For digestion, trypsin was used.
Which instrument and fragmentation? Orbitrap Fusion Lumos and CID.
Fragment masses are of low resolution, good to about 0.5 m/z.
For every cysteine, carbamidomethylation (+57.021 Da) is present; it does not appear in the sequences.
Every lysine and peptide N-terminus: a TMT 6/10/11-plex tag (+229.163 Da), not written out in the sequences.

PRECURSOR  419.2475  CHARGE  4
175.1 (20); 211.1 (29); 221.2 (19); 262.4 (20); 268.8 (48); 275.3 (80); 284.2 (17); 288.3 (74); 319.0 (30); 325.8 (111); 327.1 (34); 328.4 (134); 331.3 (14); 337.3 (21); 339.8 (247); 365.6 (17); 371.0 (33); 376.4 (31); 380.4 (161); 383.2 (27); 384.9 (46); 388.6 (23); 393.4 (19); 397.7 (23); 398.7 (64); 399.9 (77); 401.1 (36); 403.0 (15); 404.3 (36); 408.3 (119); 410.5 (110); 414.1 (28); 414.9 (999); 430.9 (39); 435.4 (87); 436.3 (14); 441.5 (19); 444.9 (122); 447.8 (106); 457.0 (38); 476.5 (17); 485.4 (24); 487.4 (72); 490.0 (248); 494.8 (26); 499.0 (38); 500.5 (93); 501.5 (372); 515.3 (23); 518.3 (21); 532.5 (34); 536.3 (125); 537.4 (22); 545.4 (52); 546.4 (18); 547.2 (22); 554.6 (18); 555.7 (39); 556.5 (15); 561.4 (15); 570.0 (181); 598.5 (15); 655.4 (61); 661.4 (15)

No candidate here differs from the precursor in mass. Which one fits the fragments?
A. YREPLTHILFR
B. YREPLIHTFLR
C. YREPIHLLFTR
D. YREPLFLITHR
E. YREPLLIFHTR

Selected: B, YREPLIHTFLR. b and y ions that find a matching peak: 12 for A, 18 for B, 13 for C, 10 for D and 11 for E.

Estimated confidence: almost certain, 99%
Explained peaks: 414.9 -> prec-H2O++++, 501.5 -> b6++, 490.0 -> y8-H2O++, 339.8 -> b3++, 570.0 -> b7++, 380.4 -> b7+++, 328.4 -> y5-H2O++, 536.3 -> y4, 444.9 -> b5++, 435.4 -> y3, 288.3 -> y2, 499.0 -> y8++, 537.4 -> y4 M+1, 337.3 -> y5++, 518.3 -> y4-H2O, 436.3 -> y3 M+1